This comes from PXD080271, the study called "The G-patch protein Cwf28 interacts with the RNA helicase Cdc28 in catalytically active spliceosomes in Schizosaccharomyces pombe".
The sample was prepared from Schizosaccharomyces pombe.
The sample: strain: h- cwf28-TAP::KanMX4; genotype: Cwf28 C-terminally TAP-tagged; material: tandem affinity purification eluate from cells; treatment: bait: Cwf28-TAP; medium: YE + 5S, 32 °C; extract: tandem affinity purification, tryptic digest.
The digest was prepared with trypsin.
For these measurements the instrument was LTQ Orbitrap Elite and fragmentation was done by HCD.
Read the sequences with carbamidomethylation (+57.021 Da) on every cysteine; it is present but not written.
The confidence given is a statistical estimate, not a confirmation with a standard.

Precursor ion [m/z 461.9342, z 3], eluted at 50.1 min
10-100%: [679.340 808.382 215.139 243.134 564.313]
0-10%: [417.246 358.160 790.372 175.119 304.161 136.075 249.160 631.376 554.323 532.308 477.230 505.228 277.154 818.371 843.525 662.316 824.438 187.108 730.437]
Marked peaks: y5 (532.31) | y6 (631.38) | y8 (843.53) | y10^2 (554.32) | b2 (277.15) | a2 (249.16) | Imm-Y (136.08)
Sequence: YLYTLVVADAKK 0.90
Modified residues: none
Molecular formula: C66H106N14O18
Calculated mass: 1382.7810 Da
Precursor error: -0.1 ppm
Intensity explained: 5%
Bond coverage: 4 of 11
Residues whose order the peaks leave open: Y1-L2, Y3-T4, L5-V6, A8-K12
Probably co-isolated: IEDFLER/2 at m/z 461.24, with y1 (175.12) | b2 (243.13) | y2 (304.16) | b3 (358.16) | y3 (417.25) | b4 (505.23) | y4 (564.31) | y5 (679.34) | y6 (808.38)